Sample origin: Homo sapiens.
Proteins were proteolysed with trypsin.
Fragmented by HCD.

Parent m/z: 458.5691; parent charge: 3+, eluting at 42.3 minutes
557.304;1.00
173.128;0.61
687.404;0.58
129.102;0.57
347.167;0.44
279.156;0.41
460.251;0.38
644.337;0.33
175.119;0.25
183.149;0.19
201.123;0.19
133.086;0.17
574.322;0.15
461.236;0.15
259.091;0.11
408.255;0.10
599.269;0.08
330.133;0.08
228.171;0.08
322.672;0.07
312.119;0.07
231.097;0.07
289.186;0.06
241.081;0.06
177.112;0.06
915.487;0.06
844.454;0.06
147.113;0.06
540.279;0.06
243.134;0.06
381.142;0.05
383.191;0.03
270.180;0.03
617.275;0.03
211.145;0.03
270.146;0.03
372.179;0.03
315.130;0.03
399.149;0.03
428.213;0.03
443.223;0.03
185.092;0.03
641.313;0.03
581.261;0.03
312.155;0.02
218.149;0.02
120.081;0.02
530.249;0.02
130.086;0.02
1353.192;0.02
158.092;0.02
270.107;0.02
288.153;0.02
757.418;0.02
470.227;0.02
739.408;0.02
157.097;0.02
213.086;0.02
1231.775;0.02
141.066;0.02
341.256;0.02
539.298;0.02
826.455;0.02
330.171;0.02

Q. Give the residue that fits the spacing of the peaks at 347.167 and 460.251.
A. The spacing comes out at 113.084. That corresponds to leucine or isoleucine (L/I), residue mass 113.084.

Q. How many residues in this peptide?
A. 13 residues long.

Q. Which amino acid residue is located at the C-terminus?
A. Arginine [R].

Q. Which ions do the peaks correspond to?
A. 175.119 = y1 +R, 347.167 = y3 +GD, 460.251 = y4 +L, 557.304 = y5 +P, 279.156 = y5 2+, 644.337 = y6 +S, 322.672 = y6 2+, 757.418 = y7 +L, 844.454 = y8 +S, 915.487 = y9 +A, 201.123 = b2 +SL, 530.249 = b5 +EQ[+0.9840]A, 617.275 = b6 +S, 158.092 = y1-NH3, 443.223 = y4-NH3, 539.298 = y5-H2O, 540.279 = y5-NH3, 739.408 = y7-H2O, 312.155 = b3-H2O, 599.269 = b6-H2O, 173.128 = a2, 157.097 = int. SP-CO, 183.149 = int. PL-CO, 185.092 = int. SP, 211.145 = int. PL, 231.097 = int. EQ[+0.9840]-CO, 241.081 = int. EQ[+0.9840]-H2O, 243.134 = int. LE, 259.091 = int. EQ[+0.9840], 270.146 = int. SLS-H2O, 288.153 = int. SLS, 372.179 = int. LEQ[+0.9840], 383.191 = int. PLGD

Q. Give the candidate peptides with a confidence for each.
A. SLEQ[+0.9840]ASLSPLGDR - very high

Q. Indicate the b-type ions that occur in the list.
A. b2, b5 and b6.